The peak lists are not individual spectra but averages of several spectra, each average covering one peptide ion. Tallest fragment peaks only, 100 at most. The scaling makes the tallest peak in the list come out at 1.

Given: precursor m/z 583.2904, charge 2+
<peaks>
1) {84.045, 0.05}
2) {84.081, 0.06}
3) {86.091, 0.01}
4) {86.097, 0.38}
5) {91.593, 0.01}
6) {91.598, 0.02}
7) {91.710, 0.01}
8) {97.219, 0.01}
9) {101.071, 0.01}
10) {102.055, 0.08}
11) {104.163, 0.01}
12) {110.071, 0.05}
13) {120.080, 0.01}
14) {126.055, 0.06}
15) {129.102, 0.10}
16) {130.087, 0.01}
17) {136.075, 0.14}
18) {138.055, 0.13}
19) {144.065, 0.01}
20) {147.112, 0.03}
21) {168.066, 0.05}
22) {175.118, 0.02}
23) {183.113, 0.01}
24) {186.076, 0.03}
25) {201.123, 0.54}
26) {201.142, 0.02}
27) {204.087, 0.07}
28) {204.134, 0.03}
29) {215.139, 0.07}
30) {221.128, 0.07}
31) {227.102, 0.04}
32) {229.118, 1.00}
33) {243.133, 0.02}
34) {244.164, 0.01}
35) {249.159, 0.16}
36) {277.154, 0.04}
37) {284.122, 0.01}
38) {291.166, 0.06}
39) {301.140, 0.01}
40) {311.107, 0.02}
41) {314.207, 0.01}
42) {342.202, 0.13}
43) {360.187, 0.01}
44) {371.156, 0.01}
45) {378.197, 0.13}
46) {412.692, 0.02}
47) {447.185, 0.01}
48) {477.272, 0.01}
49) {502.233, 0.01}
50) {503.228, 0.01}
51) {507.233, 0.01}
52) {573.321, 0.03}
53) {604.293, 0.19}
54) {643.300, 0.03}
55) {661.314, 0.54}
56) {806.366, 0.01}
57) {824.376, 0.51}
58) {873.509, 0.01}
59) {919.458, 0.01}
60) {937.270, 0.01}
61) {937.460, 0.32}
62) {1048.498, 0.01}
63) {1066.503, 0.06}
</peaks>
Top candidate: VEIYGPESSGK
Conf.: 0.99
Could also be: nothing close
Elemental formula: C51H80N12O19
Theoretical neutral mass: 1164.5663 Da
Matched intensity: 87%
Source protein: Protein RecA (recA, P0A7G6)
Position in protein: 63-73
Organism: Escherichia coli
Peak identities: 229.118 = b2; 201.123 = a2; 661.314 = y7; 824.376 = y8; 86.097 = imm L/I; 937.460 = y9; 604.293 = y6; 249.159 = int(IY-28); 136.075 = imm Y; 378.197 = y4; 342.202 = b3; 129.102 = y1-18; 102.055 = imm E; 215.139 = int(EI-28); 291.166 = y3; 1066.503 = y10; 84.081 = imm K-17; 84.045 = imm E-18; 277.154 = int(IY); 227.102 = int(PE); 147.112 = y1; 204.134 = y2; 643.300 = y7-18; 243.133 = int(EI); 412.692 = y8^2; 447.185 = int(YGPE); 284.122 = int(GPE); 806.366 = y8-18; 1048.498 = y10-18; 360.187 = y4-18; 314.207 = a3; 371.156 = int(GPES); 130.087 = y1-17; 919.458 = y9-18

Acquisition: Source organism: Escherichia coli. How were the ions fragmented? By HCD.